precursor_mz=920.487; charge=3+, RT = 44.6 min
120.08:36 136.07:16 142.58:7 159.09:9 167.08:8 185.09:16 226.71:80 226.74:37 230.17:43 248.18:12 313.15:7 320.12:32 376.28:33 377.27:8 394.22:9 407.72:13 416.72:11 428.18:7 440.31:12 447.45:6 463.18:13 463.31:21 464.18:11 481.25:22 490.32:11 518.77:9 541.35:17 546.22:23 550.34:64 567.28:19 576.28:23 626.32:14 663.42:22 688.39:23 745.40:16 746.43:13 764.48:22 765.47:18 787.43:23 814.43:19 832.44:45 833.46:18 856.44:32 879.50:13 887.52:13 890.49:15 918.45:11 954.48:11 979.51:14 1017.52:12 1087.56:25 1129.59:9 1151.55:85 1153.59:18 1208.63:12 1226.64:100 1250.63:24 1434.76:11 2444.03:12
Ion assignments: 376.28 -> y1 +K[TMT6plex] | 463.31 -> y2 +S | 550.34 -> y3 +S | 663.42 -> y4 +I | 764.48 -> y5 +T | 879.50 -> y6 +D | 1129.59 -> y8 +SY | 1226.64 -> y9 +P | 440.31 -> b2 +[TMT6plex]-PL | 541.35 -> b3 +T | 688.39 -> b4 +M[Oxidation] | 745.40 -> b5 +G | 832.44 -> b6 +S | 979.51 -> b7 +F | 1151.55 -> b9 +GD | 1250.63 -> b10 +V | 1434.76 -> b12 +LA | 1208.63 -> y9-18 | 746.43 -> y12-18^2 | 814.43 -> b6-18 | 1087.56 -> b9-64 | 167.08 -> int(PS-18) | 185.09 -> int(PS) | 320.12 -> int(FGD) | 463.18 -> int(PSYD) | 120.08 -> immonium F | 136.07 -> immonium Y | 230.17 -> intact tag | 377.27 -> y1 iso1 | 765.47 -> y5 iso1
Best match: [TMT6plex]-PLTM[Oxidation]GSFGDVLAVPSYDTISSK[TMT6plex]
Reliability: 99%
Bonds covered: 17 of 21; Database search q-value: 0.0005; Observed mass: 2758.439 Da

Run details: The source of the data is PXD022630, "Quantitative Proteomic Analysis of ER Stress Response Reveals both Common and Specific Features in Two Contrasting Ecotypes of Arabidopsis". The sample derives from Arabidopsis thaliana. Experimental condition: material: whole seedlings. The protease here was trypsin. Spectra were acquired by HCD fragmentation; the instrument was Q Exactive.